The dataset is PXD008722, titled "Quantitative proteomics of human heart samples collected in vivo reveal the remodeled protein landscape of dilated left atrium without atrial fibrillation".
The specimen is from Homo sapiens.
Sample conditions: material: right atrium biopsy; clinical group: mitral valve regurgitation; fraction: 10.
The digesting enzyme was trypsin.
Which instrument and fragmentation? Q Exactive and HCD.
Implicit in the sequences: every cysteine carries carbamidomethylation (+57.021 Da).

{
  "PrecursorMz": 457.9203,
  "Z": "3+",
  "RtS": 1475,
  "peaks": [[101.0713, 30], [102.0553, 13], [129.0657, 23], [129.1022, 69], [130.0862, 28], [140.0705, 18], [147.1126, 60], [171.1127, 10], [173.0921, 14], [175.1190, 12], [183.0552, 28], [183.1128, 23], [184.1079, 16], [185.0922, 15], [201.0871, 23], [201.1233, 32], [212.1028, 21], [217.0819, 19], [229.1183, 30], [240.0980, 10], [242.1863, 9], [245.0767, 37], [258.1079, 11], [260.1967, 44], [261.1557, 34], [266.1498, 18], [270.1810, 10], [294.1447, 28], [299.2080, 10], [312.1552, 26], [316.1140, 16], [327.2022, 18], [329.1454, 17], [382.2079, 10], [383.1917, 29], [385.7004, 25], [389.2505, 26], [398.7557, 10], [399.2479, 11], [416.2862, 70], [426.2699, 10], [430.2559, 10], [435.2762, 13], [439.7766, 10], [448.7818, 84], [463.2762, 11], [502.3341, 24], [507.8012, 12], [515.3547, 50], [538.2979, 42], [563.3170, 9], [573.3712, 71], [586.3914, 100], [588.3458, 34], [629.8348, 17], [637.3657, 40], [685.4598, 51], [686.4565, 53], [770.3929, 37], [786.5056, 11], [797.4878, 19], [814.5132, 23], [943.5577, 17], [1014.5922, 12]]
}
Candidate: LDEAEQLALKGGK
Probability correct: 0.50
Other possibilities: LDEAEQIALKGGK (confidence 0.50)
The sequence fits with Ile and with Leu.
Neutral mass: 1370.739 Da
Marked peaks for the leading candidate:
101.0713 immonium Q
102.0553 immonium E
129.1022 y1-H2O+
130.0862 y1-NH3+
147.1126 y1+
201.1233 a2+
229.1183 b2+
261.1557 y3+
299.2080 internal-LKG
316.1140 internal-DEA
329.1454 internal-AEQ
389.2505 y4+
399.2479 y8-NH3++
426.2699 internal-QLAL
463.2762 y9-H2O++
502.3341 y5+
507.8012 y10++
563.3170 y11-H2O++
573.3712 y6+
629.8348 y12++
686.4565 y7+
797.4878 y8-NH3+
814.5132 y8+
943.5577 y9+
1014.5922 y10+